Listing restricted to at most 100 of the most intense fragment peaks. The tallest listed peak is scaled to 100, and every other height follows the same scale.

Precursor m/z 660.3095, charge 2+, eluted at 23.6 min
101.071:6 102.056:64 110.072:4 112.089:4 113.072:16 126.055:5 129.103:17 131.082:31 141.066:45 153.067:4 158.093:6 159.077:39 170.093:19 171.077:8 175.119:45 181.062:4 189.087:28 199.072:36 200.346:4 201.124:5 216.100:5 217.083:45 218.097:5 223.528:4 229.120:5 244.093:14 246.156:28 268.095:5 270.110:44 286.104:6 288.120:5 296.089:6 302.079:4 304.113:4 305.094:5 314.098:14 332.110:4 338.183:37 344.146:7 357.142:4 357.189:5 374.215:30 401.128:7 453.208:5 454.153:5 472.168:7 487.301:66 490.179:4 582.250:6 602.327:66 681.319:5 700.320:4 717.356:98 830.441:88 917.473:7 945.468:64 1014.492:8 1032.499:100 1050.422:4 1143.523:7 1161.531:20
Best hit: ASESDLDDLQAR
Certainty: 99%
Modifications: none; Monoisotopic mass: 1318.6001 Da; Matched intensity: 82%; Source protein: cystathionine gamma-synthase (SMACR_08318, A0A8S8ZR56)
Explained peaks: 1032.50 y9+, 717.36 y6+, 830.44 y7+, 487.30 y4+, 602.33 y5+, 945.47 y8+, 102.06 E immonium, 141.07 b2-H2O+, 217.08 internal SE, 175.12 y1+, 270.11 b3-H2O+, 159.08 b2+, 199.07 internal SE-H2O, 131.08 a2+, 374.22 y3+, 189.09 internal SE-CO, 246.16 y2+, 314.10 internal ESD-H2O, 1014.49 y9-H2O+, 472.17 b5-H2O+, 1143.52 y10-H2O+, 344.15 internal DLD, 286.10 internal SES-H2O, 101.07 Q immonium, 158.09 y1-NH3+, 357.19 y3-NH3+, 288.12 b3+, 229.12 internal DL, 201.12 internal DL-CO, 490.18 b5+, 304.11 internal SES, 332.11 internal ESD, 112.09 R-NH3 immonium, 357.14 b4-H2O+

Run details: The material is from Sordaria macrospora. Experimental condition: genotype: wild type; medium: SWG medium. enzyme=trypsin. Spectra from Q Exactive HF, fragmentation method HCD.